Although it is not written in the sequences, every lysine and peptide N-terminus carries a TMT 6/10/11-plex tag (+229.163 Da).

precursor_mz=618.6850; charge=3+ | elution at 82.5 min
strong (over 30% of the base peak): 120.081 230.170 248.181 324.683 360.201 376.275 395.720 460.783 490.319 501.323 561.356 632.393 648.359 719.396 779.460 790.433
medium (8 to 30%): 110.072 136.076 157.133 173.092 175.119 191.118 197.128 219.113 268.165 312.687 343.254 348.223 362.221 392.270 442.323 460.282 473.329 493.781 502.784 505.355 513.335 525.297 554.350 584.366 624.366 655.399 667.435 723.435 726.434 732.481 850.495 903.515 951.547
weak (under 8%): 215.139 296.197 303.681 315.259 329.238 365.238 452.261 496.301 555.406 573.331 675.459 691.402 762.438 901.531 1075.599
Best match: TGIM(ox)AAITAFAANK (confident)
Elemental formula: C77[13C]8H142N18[15N]2O23S; Precursor mass error: -8.3 ppm; Explained intensity: 48%; Precursor neutral mass: 1853.033 Da
Annotation:
imm F 120.081
tag ion 230.170
y1 376.275
a3 473.329
y2 490.319
b3 501.323
y3 561.356
y4 632.393
b4 648.359
b5-64 655.399
a5 691.402
b5 719.396
b6-64 726.434
a6 762.438
y5 779.460
b6 790.433
y6 850.495
b7 903.515
y7 951.547
b9 1075.599

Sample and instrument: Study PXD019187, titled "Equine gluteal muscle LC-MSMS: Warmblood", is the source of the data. The sample originates from Equus caballus. Recorded for this sample: strain: Warmblood; material: gluteus medius muscle; mixed groups: myofibrillar myopathy and control horses in one TMT10 set; extract: RIPA buffer protein extract, tryptic peptides. The proteins had been digested by trypsin. Recorded on Q Exactive HF.